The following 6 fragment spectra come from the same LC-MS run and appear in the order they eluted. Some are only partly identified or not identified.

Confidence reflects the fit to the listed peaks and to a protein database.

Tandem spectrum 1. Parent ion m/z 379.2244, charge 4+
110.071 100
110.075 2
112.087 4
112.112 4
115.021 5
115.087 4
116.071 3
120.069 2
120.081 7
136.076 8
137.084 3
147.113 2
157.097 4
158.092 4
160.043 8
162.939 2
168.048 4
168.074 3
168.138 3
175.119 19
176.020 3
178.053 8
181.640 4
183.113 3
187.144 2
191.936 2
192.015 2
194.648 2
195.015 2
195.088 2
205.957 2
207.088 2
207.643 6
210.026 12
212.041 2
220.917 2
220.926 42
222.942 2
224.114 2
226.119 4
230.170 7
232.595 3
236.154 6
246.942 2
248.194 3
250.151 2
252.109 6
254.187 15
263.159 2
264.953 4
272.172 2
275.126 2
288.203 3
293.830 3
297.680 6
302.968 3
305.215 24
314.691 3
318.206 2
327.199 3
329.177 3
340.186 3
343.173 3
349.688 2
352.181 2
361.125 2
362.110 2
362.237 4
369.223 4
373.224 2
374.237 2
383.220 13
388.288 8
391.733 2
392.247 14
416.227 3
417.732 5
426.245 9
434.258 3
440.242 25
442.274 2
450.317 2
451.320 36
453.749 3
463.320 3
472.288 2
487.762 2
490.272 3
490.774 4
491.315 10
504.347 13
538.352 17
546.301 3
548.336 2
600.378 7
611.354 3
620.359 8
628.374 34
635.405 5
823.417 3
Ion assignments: 110.071 [imm(H)]; 224.114 [int(HN-CO)]; 252.109 [int(HN)]; 275.126 [int(HH)]; 293.830 [b5+++]; 305.215 [whole tag]; 314.691 [b3++]; 318.206 [y3++]; 383.220 [b4++]; 392.247 [b1+]; 440.242 [b5++]; 451.320 [y1+]; 463.320 [a2+]; 491.315 [b2+]; 538.352 [y2+]; 600.378 [a3+]; 628.374 [b3+]; 635.405 [y3+]
Hits: {"[+304.2071]-SVHHNPSK[+304.2071]": "99%"}
Theoretical neutral mass: 1512.8658 Da
Backbone bonds with an ion: 7 of 7
Protein's organism: Mus musculus

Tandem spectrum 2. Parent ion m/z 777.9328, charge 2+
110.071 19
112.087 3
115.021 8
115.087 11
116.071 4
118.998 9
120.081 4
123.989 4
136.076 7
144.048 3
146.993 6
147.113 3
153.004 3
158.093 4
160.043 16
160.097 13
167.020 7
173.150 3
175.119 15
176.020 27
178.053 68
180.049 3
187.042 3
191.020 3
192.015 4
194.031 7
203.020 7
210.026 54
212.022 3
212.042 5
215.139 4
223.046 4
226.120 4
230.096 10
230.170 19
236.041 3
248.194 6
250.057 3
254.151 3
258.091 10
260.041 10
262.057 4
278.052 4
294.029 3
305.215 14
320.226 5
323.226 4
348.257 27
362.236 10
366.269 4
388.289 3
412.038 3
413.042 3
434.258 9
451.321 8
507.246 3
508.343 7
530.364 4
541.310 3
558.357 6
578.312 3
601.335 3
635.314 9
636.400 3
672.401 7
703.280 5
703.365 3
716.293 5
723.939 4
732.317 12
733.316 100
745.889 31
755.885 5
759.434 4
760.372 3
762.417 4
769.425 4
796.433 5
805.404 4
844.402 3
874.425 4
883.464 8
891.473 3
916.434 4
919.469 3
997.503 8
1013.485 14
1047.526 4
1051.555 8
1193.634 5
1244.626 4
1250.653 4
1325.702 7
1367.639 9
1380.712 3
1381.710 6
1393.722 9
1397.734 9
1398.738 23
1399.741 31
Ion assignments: 305.215 [whole tag]; 362.236 [b1+]; 451.321 [y1+]; 508.343 [y2+]; 530.364 [a3+]; 558.357 [b3+]; 636.400 [y3+]; 672.401 [b4+]; 759.434 [b5+]; 769.425 [precursor-NH3++]; 796.433 [y4+]; 883.464 [y5+]; 891.473 [a6+]; 919.469 [b6+]; 997.503 [y6+]; 1047.526 [b7+]; 1193.634 [y8+]
Hits: {"[+304.2071]-GPVNSC[+57.0215]QGK[+304.2071]": "90%"}
Theoretical neutral mass: 1553.8481 Da
Backbone bonds with an ion: 7 of 8
Protein's organism: Mus musculus

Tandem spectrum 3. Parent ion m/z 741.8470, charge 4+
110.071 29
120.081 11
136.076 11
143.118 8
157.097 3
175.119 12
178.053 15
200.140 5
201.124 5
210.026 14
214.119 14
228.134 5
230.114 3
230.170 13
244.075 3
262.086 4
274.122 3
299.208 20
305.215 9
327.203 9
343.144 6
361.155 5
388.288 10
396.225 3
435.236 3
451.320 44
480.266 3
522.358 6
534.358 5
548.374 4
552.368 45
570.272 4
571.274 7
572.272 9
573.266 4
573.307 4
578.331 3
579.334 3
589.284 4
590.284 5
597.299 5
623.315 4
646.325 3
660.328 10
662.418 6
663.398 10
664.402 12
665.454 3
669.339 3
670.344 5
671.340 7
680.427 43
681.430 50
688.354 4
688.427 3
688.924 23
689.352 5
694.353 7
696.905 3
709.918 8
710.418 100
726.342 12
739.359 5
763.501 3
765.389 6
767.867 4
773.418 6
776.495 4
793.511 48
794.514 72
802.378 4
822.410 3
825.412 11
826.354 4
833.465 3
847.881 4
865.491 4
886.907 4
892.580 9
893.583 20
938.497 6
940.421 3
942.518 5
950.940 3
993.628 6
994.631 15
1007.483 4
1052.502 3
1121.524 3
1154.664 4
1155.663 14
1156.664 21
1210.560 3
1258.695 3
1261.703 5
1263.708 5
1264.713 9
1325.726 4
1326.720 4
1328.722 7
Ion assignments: 110.071 [imm(H)]; 120.081 [imm(F)]; 136.076 [imm(Y)]; 175.119 [y1+]; 305.215 [whole tag]; 597.299 [y5+]; 646.325 [b8++]; 726.342 [y6+]; 739.359 [b10++]; 767.867 [b11++]; 825.412 [y7+]; 847.881 [b12++]; 865.491 [b4+]; 938.497 [y8+]; 940.421 [b14++]
Hits: {"[+304.2071]-YHFLHSSDGEGC[+57.0215]ANM[+15.9949]LVEYSTAR": "90%"}
Theoretical neutral mass: 2963.3503 Da
Backbone bonds with an ion: 11 of 22
Protein's organism: Mus musculus

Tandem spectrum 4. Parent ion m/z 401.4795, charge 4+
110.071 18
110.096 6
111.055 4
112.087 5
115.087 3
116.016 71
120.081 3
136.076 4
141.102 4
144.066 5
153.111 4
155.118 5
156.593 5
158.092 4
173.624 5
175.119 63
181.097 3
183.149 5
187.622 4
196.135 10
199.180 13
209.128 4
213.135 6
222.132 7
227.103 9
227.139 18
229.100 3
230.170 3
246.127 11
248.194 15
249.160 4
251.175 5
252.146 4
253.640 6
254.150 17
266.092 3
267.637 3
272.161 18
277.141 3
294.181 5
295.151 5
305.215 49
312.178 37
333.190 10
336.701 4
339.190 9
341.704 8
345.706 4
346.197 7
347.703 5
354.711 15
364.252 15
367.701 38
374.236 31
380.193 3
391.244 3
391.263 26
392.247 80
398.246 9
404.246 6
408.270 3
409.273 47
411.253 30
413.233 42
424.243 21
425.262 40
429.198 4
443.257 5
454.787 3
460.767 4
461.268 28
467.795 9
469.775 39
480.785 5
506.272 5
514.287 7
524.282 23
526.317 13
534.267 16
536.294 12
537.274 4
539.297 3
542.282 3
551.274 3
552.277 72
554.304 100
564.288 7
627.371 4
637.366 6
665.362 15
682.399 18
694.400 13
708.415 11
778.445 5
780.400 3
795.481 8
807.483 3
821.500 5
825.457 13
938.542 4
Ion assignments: 110.071 [imm(H)]; 112.087 [imm(R-NH3)]; 120.081 [imm(F)]; 156.593 [y2++]; 158.092 [y1-NH3+]; 175.119 [y1+]; 213.135 [y3++]; 295.151 [y2-NH3+]; 305.215 [whole tag]; 312.178 [y2+]; 339.190 [y6-NH3++]; 347.703 [y6++]; 404.246 [y7++]; 425.262 [y3+]; 694.400 [y6+]; 807.483 [y7+]
Hits: {"[+304.2071]-QFESLPATIHR": "40%", "[+304.2071]-QFESLPATHIR": "35%"}

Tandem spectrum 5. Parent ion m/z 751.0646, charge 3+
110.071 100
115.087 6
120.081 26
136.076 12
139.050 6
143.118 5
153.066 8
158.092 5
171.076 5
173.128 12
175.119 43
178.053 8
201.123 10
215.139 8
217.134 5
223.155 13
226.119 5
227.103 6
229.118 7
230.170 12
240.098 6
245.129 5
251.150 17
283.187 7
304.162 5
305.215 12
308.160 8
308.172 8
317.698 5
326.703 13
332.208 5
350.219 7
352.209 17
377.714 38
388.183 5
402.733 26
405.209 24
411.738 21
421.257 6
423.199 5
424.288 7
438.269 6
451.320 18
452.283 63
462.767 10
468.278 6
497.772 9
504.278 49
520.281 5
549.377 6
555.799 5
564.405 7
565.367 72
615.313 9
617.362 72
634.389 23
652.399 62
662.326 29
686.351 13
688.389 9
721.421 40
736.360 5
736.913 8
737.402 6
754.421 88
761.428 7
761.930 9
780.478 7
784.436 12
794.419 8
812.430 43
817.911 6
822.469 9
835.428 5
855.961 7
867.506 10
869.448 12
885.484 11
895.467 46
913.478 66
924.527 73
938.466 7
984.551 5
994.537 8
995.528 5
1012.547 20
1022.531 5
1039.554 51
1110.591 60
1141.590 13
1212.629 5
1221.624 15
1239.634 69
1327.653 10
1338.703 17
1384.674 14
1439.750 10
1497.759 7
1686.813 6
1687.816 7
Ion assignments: 110.071 [imm(H)]; 120.081 [imm(F)]; 158.092 [y1-NH3+]; 173.128 [int(LS-CO)]; 175.119 [y1+]; 201.123 [int(LS)]; 223.155 [int(IH-CO)]; 229.118 [int(VE)]; 251.150 [int(IH)]; 304.162 [y2+]; 305.215 [whole tag]; 308.172 [int(GIH)]; 350.219 [int(HLV)]; 377.714 [y6++]; 388.183 [y3-NH3+]; 405.209 [y3+]; 421.257 [int(GIHL)]; 423.199 [int(DGIH)]; 424.288 [a1+]; 452.283 [b1+]; 462.767 [y8++]; 504.278 [y4+]; 520.281 [y9++]; 555.799 [y10++]; 565.367 [b2+]; 617.362 [y5+]; 634.389 [b3-H2O+]; 652.399 [b3+]; 737.402 [y6-NH3+]; 754.421 [y6+]; 784.436 [a4+]; 794.419 [b4-H2O+]; 812.430 [b4+]; 817.911 [b12++]; 867.506 [y7+]; 885.484 [a5+]; 895.467 [b5-H2O+]; 913.478 [b5+]; 924.527 [y8+]; 984.551 [a6+]; 994.537 [b6-H2O+]; 1012.547 [b6+]; 1022.531 [y9-NH3+]; 1039.554 [y9+]; 1110.591 [y10+]; 1141.590 [b7+]; 1212.629 [b8+]; 1221.624 [y11-H2O+]; 1239.634 [y11+]; 1327.653 [b9+]; 1338.703 [y12+]; 1384.674 [b10+]; 1439.750 [y13+]; 1497.759 [b11+]; 1686.813 [y15+]; 1687.816 [y15+ 13C]
Hits: {"[+304.2071]-FLSC[+57.0215]TVEADGIHLVTER": "99%"}
Theoretical neutral mass: 2250.1639 Da
Backbone bonds with an ion: 16 of 16
Protein's organism: Mus musculus

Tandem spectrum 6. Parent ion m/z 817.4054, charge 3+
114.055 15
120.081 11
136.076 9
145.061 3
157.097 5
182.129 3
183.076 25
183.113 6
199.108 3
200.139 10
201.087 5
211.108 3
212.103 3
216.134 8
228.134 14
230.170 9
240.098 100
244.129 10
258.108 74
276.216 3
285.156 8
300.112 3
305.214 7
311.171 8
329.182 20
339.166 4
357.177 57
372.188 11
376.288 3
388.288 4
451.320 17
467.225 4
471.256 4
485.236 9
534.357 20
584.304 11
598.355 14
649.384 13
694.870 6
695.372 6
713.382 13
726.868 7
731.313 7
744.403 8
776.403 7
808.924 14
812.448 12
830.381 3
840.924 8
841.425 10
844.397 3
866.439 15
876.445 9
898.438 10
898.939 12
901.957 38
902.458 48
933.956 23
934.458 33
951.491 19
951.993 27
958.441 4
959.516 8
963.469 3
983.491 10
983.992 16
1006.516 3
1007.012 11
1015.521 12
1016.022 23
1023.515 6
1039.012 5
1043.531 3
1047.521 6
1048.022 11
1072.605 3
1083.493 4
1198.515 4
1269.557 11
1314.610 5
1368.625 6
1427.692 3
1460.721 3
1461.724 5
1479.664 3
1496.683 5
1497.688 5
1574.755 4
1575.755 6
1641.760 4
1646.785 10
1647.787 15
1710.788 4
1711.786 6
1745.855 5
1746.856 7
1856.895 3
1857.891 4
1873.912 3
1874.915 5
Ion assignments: 114.055 [b1+]; 120.081 [imm(F)]; 136.076 [imm(Y)]; 145.061 [int(SG)]; 157.097 [int(GV)]; 183.076 [b2-H2O+]; 200.139 [int(VQ-CO)]; 201.087 [b2+]; 228.134 [int(VQ)]; 240.098 [b3-H2O+]; 244.129 [int(SGV)]; 258.108 [b3+]; 285.156 [int(GVQ)]; 305.214 [whole tag]; 329.182 [a4+]; 339.166 [b4-H2O+]; 357.177 [b4+]; 372.188 [int(SGVQ)]; 451.320 [y1+]; 467.225 [b5-H2O+]; 485.236 [b5+]; 534.357 [y2-CH4SO+]; 584.304 [b6+]; 598.355 [y2+]; 649.384 [y3-CH4SO+]; 694.870 [y8-CH4SO++]; 695.372 [y3-H2O+]; 713.382 [y3+]; 726.868 [y8++]; 744.403 [y9-CH4SO++]; 776.403 [y9++]; 808.924 [y10-CH4SO++]; 812.448 [y4-CH4SO+]; 840.924 [y10++]; 841.425 [y10++ 13C]; 866.439 [y11-CH4SO++]; 876.445 [y4+]; 898.438 [y11++]; 898.939 [y11++ 13C]; 901.957 [y12-CH4SO++]; 902.458 [y12-CH4SO++ 13C]; 933.956 [y12++]; 934.458 [y12++ 13C]; 951.491 [y13-CH4SO++]; 951.993 [y13-CH4SO++ 13C]; 959.516 [y5-CH4SO+]; 983.491 [y13++]; 983.992 [y13++ 13C]; 1015.521 [y14-CH4SO++]; 1016.022 [y14-CH4SO++ 13C]; 1023.515 [y5+]; 1039.012 [y14-NH3++]; 1047.521 [y14++]; 1048.022 [y14++ 13C]; 1072.605 [y6-CH4SO+]; 1314.610 [b12+]; 1427.692 [b13+]; 1574.755 [b14+]; 1575.755 [b14+ 13C]
Hits: {"[+42.0106]-ASGVQVADEVC[+57.0215]RIFYDM[+15.9949]K[+304.2071]": "99%"}
Theoretical neutral mass: 2449.1942 Da
Backbone bonds with an ion: 16 of 17
Protein's organism: Mus musculus

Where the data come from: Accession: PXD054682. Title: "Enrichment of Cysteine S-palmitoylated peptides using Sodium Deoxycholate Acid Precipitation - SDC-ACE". Species in the dataset: Acyrthosiphon pisum and Mus musculus. Digestion was done with trypsin. The technique used to fragment the peptides was HCD.